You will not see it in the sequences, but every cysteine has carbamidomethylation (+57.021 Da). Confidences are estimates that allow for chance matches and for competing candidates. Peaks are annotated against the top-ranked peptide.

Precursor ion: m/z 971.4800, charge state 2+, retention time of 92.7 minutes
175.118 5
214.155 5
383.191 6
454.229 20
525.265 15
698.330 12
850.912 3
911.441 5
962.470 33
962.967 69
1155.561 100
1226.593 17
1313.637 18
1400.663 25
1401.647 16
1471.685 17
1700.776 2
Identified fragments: 175.118 -> y1; 698.330 -> y7; 911.441 -> y10; 1155.561 -> y12; 1226.593 -> y13; 1313.637 -> y14; 1400.663 -> y15; 1471.685 -> y16; 1700.776 -> y19; 850.912 -> y19++; 383.191 -> b4-NH3; 454.229 -> b5-NH3; 525.265 -> b6-NH3; 214.155 -> a2; 962.470 -> prec-H2O++; 962.967 -> prec-NH3++
Rank 1: QLTGAASSAPFGGVGASGNHR
Assignment confidence: good
Competing matches: none in contention
Monoisotopic mass: 1940.9453 Da | Precursor mass error: +0.1 ppm | Share of listed intensity explained: 96% | Backbone bonds with an ion: 9 of 20 | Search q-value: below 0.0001 | Protein's organism: Pseudomonas putida | Observed mass: 1940.945 Da

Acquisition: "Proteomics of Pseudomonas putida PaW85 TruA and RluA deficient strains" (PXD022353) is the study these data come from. The sample comes from Pseudomonas putida KT2440. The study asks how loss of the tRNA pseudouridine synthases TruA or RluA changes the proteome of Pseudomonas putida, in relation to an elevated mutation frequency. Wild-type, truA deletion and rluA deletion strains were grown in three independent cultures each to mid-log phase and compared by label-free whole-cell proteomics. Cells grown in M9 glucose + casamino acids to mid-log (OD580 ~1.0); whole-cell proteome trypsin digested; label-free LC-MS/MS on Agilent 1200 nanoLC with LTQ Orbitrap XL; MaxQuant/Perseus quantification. Experimental condition: strain: PaW85 (KT2440 isogenic); material: whole cells; genotype: rluA deletion; medium: M9 glucose + casamino acids; time: mid-log phase. Digestion of the proteins employed trypsin. Analysis was carried out on LTQ Orbitrap XL.